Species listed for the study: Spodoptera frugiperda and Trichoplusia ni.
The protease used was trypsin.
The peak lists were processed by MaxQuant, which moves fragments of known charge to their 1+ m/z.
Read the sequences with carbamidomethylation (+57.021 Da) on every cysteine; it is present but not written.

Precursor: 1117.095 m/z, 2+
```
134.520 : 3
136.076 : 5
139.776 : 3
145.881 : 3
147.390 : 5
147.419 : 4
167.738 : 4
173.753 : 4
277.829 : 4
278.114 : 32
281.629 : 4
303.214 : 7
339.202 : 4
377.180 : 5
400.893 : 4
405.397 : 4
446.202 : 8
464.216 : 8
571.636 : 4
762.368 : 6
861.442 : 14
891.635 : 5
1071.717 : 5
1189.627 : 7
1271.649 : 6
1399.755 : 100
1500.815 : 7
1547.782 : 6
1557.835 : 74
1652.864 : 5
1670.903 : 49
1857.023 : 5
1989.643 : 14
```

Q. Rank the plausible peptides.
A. YNVSVLGTPIQSIVNTEDRK [99%]

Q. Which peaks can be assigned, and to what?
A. imm(Y) = 136.076; b2 = 278.114; y2 = 303.214; PIQ internal = 339.202; b3 = 377.180; b4-18 = 446.202; b4 = 464.216; y6 = 762.368; y7 = 861.442; y10 = 1189.627; y12 = 1399.755; y13 = 1500.815; y14 = 1557.835; y15-18 = 1652.864; y15 = 1670.903; y17 = 1857.023